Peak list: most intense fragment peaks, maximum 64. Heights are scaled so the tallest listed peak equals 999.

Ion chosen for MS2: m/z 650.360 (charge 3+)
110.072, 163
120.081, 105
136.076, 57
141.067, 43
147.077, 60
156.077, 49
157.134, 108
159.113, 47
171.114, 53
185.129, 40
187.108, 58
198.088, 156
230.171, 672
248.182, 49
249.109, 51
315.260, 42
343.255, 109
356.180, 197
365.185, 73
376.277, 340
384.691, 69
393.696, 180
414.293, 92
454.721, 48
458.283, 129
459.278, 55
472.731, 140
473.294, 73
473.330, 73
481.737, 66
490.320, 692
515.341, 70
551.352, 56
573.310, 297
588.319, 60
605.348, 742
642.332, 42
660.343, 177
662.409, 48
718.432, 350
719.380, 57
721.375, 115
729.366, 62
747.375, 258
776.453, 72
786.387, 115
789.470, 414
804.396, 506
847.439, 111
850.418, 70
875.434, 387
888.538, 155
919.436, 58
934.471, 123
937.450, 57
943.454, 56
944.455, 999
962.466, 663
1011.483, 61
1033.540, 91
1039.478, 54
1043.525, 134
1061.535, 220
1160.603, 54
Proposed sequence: (+229.16)-LDN(+0.98)SSGASVVAIDNK(+229.16), 99%
Modifications: a TMT 6/10/11-plex tag on the N-terminus, deamidation on N3 and a TMT 6/10/11-plex tag on K15
Neutral mass: 1948.058 Da
Matched peaks: 944.455 = b8-H2O, 605.348 = y3, 490.320 = y2, 230.171 = whole tag, 962.466 = b8, 804.396 = b6, 789.470 = y5, 875.434 = b7, 718.432 = y4, 376.277 = y1, 573.310 = b3, 747.375 = b5, 1061.535 = b9, 660.343 = b4, 888.538 = y6, 1043.525 = b9-H2O, 458.283 = b2, 934.471 = a8, 786.387 = b6-H2O, 847.439 = a7, 343.255 = b1, 157.134 = internal AI-CO, 1033.540 = a9, 473.294 = y2-NH3, 729.366 = b5-H2O, 588.319 = y3-NH3, 187.108 = internal SV, 719.380 = a5, 459.278 = b2 isotope, 1160.603 = b10, 171.114 = internal VA, 159.113 = internal SV-CO, 315.260 = a1, 642.332 = b4-H2O, 185.129 = internal AI

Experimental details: The material is from Mus musculus. Conditions of this sample: strain: C57BL/6J; material: pancreatic islets.